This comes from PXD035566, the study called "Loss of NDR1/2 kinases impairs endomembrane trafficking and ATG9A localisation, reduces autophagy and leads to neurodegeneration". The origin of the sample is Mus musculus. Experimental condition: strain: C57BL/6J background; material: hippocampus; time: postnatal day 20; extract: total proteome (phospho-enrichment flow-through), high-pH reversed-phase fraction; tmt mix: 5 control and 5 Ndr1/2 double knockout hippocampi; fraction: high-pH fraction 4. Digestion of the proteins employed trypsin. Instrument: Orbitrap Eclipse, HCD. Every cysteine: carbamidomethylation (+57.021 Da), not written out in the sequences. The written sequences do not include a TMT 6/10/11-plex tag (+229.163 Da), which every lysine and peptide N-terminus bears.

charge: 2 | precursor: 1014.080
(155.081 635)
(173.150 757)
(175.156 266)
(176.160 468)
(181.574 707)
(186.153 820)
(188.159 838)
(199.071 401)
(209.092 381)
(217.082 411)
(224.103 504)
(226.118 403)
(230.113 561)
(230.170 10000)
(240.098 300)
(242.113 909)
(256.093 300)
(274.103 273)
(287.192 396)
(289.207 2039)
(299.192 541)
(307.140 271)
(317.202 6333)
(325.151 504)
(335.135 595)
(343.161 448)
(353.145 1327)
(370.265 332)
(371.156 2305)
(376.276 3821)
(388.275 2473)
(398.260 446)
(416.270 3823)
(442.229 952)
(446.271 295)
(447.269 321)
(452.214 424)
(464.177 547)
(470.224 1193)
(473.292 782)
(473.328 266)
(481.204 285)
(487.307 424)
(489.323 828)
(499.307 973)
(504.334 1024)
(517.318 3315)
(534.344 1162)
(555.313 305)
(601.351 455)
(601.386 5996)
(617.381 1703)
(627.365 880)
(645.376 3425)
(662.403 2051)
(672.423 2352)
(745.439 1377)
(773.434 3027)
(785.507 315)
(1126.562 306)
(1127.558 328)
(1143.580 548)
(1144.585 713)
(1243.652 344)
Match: SVTQQPGSEVIAPQK (0.99)
Modifications: only the fixed ones; Calculated monoisotopic mass: 2026.1464 Da; Share of listed intensity explained: 79%; From protein: Valine--tRNA ligase (Vars1, Q9Z1Q9); Residues: 215-229; Species: Mus musculus; Neutral mass: 2026.145 Da; Residues the ladder does not order: P6-E9
Explained peaks: 155.081 -> internal-PG, 199.071 -> internal-SE-H2O, 217.082 -> internal-SE, 224.103 -> internal-PGS-H2O, 226.118 -> internal-QP, 230.113 -> internal-TQ, 230.170 -> tag ion, 242.113 -> internal-PGS, 256.093 -> internal-GSE-H2O, 274.103 -> internal-GSE, 289.207 -> a1, 317.202 -> b1, 371.156 -> internal-PGSE, 376.276 -> y1, 388.275 -> a2, 398.260 -> b2-H2O, 416.270 -> b2, 470.224 -> internal-PGSEV, 487.307 -> y2-NH3, 489.323 -> a3, 499.307 -> b3-H2O, 504.334 -> y2, 517.318 -> b3, 601.386 -> y3, 617.381 -> a4, 627.365 -> b4-H2O, 645.376 -> b4, 672.423 -> y4, 745.439 -> a5, 773.434 -> b5, 785.507 -> y5, 1126.562 -> b9-NH3, 1127.558 -> b9-NH3 13C, 1143.580 -> b9, 1144.585 -> b9 13C